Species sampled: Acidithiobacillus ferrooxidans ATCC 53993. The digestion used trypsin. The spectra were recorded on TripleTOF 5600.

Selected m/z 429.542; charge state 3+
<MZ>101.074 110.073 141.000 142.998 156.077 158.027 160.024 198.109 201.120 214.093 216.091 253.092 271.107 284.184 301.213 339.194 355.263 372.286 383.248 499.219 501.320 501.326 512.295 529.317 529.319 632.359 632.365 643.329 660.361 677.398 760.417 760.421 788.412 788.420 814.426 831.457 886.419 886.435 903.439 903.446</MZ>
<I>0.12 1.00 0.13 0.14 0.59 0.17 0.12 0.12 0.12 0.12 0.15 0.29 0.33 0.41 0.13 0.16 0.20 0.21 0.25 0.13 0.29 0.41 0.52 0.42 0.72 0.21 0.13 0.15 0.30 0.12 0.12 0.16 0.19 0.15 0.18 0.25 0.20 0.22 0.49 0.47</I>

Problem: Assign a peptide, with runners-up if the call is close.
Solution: [iTRAQ4plex]-RVEMQDIDH
Est. probability: 99%
Not ruled out: -

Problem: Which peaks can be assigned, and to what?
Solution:
| m/z | ion |
|---|---|
| 110.073 | imm H |
| 156.077 | y1 |
| 253.092 | y2-H2O |
| 271.107 | y2 |
| 301.213 | b1 |
| 372.286 | a2 |
| 383.248 | b2-NH3 |
| 499.219 | y4 |
| 501.326 | a3 |
| 512.295 | b3-NH3 |
| 529.319 | b3 |
| 632.365 | a4 |
| 643.329 | b4-NH3 |
| 660.361 | b4 |
| 760.421 | a5 |
| 788.420 | b5 |
| 886.419 | b6-NH3 |
| 903.446 | b6 |

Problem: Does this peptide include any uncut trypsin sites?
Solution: Cleavage did not occur after R1; the total is 1.

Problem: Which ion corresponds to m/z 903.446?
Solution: The ion b6 gives the peak at m/z 903.446; it corresponds to the first 6 residues (RVEMQD), charge 1+.

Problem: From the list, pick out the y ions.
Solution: y1, y2 and y4.